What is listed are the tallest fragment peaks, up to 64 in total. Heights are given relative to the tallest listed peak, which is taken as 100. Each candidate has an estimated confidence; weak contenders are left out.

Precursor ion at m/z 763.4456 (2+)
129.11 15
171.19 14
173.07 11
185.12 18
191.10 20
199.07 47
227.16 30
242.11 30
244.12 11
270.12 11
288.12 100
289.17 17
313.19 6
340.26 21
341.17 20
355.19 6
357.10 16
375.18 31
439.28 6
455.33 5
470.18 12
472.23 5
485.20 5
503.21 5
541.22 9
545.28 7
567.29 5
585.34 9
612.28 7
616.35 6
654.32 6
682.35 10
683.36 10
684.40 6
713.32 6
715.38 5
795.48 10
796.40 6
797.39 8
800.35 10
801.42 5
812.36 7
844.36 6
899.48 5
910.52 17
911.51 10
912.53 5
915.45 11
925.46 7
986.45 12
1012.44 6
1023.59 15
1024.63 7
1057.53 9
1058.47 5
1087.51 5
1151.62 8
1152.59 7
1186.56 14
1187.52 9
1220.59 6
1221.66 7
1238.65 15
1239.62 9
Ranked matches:
1) LLLVKDIDIQSPTA (prob. 0.75)
2) LLIVKDIDIQSPTA (prob. 0.20)
I/L variants: identical fragment masses.
Explained peaks for the first candidate:
191.10,y2
288.12,y3
375.18,y4
503.21,y5
616.35,y6
844.36,y8
1087.51,y10
1186.56,y11
227.16,b2
340.26,b3
439.28,b4
567.29,b5
682.35,b6
795.48,b7
910.52,b8
1023.59,b9
1151.62,b10
1238.65,b11
173.07,y2-H2O
270.12,y3-H2O
357.10,y4-H2O
485.20,y5-H2O
713.32,y7-H2O
1220.59,b11-H2O
1221.66,b11-NH3
199.07,a2
654.32,a6
796.40,b7 iso1
911.51,b8 iso1
1024.63,b9 iso1
1152.59,b10 iso1
1187.52,y11 iso1
1239.62,b11 iso1

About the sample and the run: Peptides were generated by digestion with trypsin. Mass spectrometer Orbitrap Fusion, fragmentation HCD. The fragment scans are low resolution (about ±0.5 m/z).